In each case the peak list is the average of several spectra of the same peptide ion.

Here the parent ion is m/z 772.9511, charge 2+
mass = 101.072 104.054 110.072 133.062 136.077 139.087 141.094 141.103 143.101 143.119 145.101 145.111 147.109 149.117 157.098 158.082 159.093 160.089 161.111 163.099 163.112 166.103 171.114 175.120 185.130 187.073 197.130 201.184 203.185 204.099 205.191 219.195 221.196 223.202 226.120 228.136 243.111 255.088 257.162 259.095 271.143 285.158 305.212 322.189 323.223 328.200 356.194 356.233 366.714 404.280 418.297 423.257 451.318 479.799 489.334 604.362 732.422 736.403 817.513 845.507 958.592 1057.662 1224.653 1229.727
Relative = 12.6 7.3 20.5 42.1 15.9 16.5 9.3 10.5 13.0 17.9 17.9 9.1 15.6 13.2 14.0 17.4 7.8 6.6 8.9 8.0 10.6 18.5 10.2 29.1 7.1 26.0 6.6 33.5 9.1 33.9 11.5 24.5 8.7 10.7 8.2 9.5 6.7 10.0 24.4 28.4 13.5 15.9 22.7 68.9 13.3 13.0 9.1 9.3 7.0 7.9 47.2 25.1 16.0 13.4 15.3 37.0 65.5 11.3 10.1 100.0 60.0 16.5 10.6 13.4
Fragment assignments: 101.072 = Imm-Q, 133.062 = y1, 187.073 = y2-17, 204.099 = y2, 228.136 = int(GGI), 271.143 = int(VGGG), 285.158 = int(GGGI), 305.212 = whole tag, 356.194 = y4-18, 418.297 = b1, 489.334 = b2, 604.362 = b3, 732.422 = b4, 817.513 = a5, 845.507 = b5, 958.592 = b6, 1057.662 = b7
Match: (itraq8)-IADQLIVGGGIAN - 0.99
Theoretical neutral mass: 1543.8877 Da | Explained intensity: 44% | Cleavages seen: 9 of 12

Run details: Origin (species): Escherichia coli. The peptide ions were fragmented by HCD.